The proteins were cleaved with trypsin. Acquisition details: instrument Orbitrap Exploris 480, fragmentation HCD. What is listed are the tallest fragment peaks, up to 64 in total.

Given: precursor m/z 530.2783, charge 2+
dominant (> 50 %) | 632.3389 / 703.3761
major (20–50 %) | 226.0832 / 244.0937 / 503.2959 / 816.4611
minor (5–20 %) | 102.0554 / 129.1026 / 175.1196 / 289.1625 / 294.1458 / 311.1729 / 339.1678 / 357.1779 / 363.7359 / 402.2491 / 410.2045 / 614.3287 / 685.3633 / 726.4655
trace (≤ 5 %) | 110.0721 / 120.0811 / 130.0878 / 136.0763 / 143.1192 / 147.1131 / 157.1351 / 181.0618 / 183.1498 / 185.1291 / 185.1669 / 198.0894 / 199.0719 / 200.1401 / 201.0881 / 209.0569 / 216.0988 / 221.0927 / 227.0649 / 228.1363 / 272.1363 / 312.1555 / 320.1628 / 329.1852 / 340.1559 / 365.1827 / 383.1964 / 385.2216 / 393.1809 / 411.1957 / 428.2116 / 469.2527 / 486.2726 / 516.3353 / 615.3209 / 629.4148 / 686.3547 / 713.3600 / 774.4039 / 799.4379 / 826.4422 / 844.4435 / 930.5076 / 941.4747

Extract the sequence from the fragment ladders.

A precursor at m/z 530.2783 with charge 2+ means a neutral mass of 1058.542 Da.

y series, read from the C-terminus, starting from water plus a proton (19.018):
y1 175.1196: +156.1018 = R
y2 289.1625: +114.0429 = N
y3 402.2491: +113.0866 = L/I
y4 503.2959: +101.0468 = T
y5 632.3389: +129.0430 = E
y6 703.3761: +71.0372 = A
y7 816.4611: +113.0850 = L/I
y8 930.5076: +114.0465 = N
Whole peptide (MH+) minus the last y ion: 129.04 = E

The b series is read from the N-terminus and starts from a proton (1.007):
b2 244.0937: +243.0864 = a gap, perhaps D + Q, or E + N, or G + W
b3 357.1779: +113.0842 = L/I
b4 428.2116: +71.0337 = A

The peptide matched here is ENIAETLNR; its mass is calculated as 1058.536 Da. The mass differences alone cannot distinguish L from I.

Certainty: 99%
Assignments:
102.0554 → a1
157.1351 → internal-IA-CO
175.1196 → y1
185.1291 → internal-IA
200.1401 → internal-NI-CO
201.0881 → internal-AE
216.0988 → a2
226.0832 → b2-H2O
227.0649 → b2-NH3
228.1363 → internal-NI
244.0937 → b2
272.1363 → y2-NH3
289.1625 → y2
329.1852 → a3
339.1678 → b3-H2O
357.1779 → b3
385.2216 → y3-NH3
402.2491 → y3
410.2045 → b4-H2O
428.2116 → b4
486.2726 → y4-NH3
503.2959 → y4
614.3287 → y5-H2O
632.3389 → y5
685.3633 → y6-H2O
686.3547 → y6-NH3
703.3761 → y6
799.4379 → y7-NH3
816.4611 → y7
930.5076 → y8